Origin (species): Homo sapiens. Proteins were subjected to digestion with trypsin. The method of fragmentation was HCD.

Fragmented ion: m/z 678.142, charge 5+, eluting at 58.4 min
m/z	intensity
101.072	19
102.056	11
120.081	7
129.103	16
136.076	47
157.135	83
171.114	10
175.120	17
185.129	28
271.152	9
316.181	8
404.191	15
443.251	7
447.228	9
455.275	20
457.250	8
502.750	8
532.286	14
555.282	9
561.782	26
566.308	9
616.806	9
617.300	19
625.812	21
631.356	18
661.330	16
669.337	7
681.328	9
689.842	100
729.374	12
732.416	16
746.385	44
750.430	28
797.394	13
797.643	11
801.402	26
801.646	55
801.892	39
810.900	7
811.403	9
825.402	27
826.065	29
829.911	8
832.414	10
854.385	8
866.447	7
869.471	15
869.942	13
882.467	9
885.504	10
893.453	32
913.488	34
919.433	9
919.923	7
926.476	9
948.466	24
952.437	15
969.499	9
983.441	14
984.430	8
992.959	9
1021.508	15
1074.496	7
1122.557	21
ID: ALNRPPTYPTKYFGC[Carbamidomethyl]ELGAQTQFDVKNDR
Estimated probability: 99%
Formula: C150H228N42O46S
Intensity explained: 72%
Residues whose order the peaks leave open: A1-L2, N3-R4, P5-T7, P9-K11, G14-C15, N27-D28
Assigned peaks: immonium Q (101.07), immonium E (102.06), immonium F (120.08), immonium Y (136.08), a2 (157.14), int(LG) (171.11), y1 (175.12), b2 (185.13), int(NR) (271.15), y5^2+ (316.18), y3 (404.19), y7^2+ (447.23), b4 (455.28), b8^2+ (457.25), y8-NH3^2+ (502.75), y4 (532.29), y9^2+ (561.78), y10-H2O^2+ (616.81), y10-NH3^2+ (617.30), y10^2+ (625.81), y5 (631.36), y11^2+ (661.33), y12-NH3^2+ (681.33), y12^2+ (689.84), b7-H2O (732.42), y6 (746.39), b7 (750.43), y14-H2O^2+ (801.89), y14^2+ (810.90), y14^2+ iso1 (811.40), y21^3+ (825.40), y7 (893.45), b8 (913.49), y16^2+ (919.43), b16^2+ (948.47), y17^2+ (992.96), y8 (1021.51), y18^2+ (1074.50), y9 (1122.56)